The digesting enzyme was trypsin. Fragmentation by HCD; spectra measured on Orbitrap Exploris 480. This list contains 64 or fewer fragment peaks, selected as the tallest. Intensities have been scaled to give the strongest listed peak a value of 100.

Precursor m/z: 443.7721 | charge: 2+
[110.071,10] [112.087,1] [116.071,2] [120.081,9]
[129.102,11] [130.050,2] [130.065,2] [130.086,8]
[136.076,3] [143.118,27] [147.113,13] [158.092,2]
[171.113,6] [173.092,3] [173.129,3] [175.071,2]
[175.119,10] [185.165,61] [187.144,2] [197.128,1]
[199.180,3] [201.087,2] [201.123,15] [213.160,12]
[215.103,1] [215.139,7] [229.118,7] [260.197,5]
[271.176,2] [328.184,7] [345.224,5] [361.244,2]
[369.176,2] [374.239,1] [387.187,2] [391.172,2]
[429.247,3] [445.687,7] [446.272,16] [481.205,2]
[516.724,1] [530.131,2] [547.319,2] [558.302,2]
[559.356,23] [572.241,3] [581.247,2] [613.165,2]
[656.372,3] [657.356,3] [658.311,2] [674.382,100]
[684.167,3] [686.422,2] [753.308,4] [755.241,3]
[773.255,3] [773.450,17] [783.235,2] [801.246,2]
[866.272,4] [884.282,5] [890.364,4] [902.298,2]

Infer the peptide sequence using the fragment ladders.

Precursor at m/z 443.7721 and 2+, hence neutral mass 885.530 Da.

y series (read from the C-terminus; start 19.018, water plus a proton):
y1 175.119: +156.101 = R
y3 345.224: +170.105 = possibly A + V, or G + L/I (order not shown)
y4 446.272: +101.048 = T
y5 559.356: +113.084 = L/I
y6 674.382: +115.026 = D
y7 773.450: +99.068 = V
What is left from the last y ion to MH+: 113.09 = L/I

Starting from a proton (1.007), the b series reads from the N-terminus:
b2 213.160: +212.153 = possibly L/I + V (order not shown)
b3 328.184: +115.024 = D

The steps fix LVDLT[170.105]R, where a mass stands for residues that they leave open. L = Leu or Ile.

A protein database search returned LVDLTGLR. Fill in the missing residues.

170.105: GL, 170.106 by calculation
The whole peptide comes to 885.528 Da, against 885.530 measured.

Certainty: almost certain
Ions assigned:
112.087 imm(R-NH3)
143.118 int(GL-CO)
158.092 y1-NH3
171.113 int(GL)
175.119 y1
185.165 a2
187.144 int(LT-CO)
197.128 int(LT-H2O)
201.123 int(DL-CO)
213.160 b2
215.103 int(VD)
215.139 int(LT)
229.118 int(DL)
271.176 y2-NH3
328.184 b3
345.224 y3
387.187 int(DLTG)
429.247 y4-NH3
446.272 y4
559.356 y5
656.372 y6-H2O
657.356 y6-NH3
674.382 y6
773.450 y7